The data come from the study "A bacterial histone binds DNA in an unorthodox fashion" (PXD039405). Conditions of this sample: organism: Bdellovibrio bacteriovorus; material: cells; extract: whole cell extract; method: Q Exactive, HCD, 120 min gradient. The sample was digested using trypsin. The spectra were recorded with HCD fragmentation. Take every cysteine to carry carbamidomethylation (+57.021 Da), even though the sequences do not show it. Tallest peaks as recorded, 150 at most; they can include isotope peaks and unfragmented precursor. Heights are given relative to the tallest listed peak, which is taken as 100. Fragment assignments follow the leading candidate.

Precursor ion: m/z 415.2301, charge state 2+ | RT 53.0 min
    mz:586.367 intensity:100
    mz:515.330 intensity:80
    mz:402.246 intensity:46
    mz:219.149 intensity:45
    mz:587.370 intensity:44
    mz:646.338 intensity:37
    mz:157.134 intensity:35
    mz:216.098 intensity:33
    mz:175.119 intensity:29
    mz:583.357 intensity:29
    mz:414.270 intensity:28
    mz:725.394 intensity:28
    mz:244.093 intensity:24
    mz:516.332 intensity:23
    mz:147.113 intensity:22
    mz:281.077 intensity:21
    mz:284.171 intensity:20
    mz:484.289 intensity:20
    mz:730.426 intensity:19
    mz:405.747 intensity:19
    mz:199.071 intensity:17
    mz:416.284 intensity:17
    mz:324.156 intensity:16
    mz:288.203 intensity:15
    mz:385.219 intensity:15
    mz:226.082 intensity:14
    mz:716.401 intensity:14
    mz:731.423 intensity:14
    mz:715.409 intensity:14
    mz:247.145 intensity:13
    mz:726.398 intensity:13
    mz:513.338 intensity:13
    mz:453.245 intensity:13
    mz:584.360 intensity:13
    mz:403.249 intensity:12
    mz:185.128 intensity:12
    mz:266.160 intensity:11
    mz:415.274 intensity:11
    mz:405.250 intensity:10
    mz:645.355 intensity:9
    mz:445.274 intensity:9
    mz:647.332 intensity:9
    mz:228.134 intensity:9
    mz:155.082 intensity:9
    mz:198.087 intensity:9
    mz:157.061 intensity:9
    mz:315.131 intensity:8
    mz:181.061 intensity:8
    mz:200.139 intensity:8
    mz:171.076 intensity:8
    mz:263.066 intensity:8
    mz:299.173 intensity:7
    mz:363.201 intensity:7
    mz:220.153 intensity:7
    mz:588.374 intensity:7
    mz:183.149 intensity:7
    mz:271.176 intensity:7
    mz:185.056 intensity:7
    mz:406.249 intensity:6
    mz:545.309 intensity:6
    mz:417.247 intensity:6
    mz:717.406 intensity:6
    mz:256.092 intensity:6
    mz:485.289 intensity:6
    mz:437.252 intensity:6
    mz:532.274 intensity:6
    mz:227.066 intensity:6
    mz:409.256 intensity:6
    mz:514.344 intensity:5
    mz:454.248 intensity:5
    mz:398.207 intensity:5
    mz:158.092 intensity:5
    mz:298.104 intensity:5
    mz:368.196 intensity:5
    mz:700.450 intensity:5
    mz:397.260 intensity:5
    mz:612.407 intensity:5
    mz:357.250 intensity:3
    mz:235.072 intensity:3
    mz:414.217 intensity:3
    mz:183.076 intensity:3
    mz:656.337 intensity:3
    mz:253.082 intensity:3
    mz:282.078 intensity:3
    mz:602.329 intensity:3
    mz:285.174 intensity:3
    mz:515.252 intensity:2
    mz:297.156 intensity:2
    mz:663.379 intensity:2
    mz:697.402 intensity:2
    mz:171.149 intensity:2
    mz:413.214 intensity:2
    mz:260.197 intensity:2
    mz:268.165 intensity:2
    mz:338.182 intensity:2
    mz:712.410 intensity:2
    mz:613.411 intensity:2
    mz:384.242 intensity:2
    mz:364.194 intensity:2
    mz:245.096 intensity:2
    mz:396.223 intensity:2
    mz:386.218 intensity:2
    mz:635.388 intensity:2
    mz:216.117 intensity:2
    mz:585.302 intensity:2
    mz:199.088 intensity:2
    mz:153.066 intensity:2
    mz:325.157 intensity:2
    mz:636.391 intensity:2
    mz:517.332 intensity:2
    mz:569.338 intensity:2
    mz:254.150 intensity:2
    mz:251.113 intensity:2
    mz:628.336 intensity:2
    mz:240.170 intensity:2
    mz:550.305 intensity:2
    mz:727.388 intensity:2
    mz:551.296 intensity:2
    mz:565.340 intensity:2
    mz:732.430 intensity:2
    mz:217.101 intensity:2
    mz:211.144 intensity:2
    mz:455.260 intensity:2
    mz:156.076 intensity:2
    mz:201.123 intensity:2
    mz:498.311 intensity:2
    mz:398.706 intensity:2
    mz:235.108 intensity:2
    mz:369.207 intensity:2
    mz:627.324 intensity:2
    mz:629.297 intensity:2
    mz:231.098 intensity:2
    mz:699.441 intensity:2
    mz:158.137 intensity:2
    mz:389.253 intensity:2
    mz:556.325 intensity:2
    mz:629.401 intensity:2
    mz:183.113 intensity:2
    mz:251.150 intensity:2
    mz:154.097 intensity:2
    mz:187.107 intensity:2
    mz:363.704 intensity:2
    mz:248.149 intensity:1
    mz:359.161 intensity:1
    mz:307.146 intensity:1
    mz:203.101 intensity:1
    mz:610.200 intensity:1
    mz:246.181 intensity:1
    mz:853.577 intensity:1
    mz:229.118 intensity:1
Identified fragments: 158.092 (y(1)-17), 175.119 (y(1)), 216.098 (a(2)), 217.101 (a(2) iso1), 226.082 (b(2)-18), 227.066 (b(2)-17), 244.093 (b(2)), 245.096 (b(2) iso1), 271.176 (y(2)-17), 288.203 (y(2)), 298.104 (b(3)-17), 299.173 (int ALN), 315.131 (b(3)), 385.219 (y(3)-17), 402.246 (y(3)), 403.249 (y(3) iso1), 515.330 (y(4)), 516.332 (y(4) iso1), 517.332 (y(4) iso2), 569.338 (y(5)-17), 586.367 (y(5)), 587.370 (y(5) iso1), 588.374 (y(5) iso2), 697.402 (y(6)-18), 715.409 (y(6))
Possible identities: {"NEALNIR": "high"}
Modified residues: none | Elemental formula: C34H60N12O12 | Theoretical neutral mass: 828.4454 Da | Mass error: +0.3 ppm | Bonds covered: 6 of 6 | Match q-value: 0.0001 | Source protein: UvrABC system protein A (B9G79_07030, A0A1Z3N784) | Residues: 343-349 | Species: Bdellovibrio bacteriovorus | Residues whose order the peaks leave open: none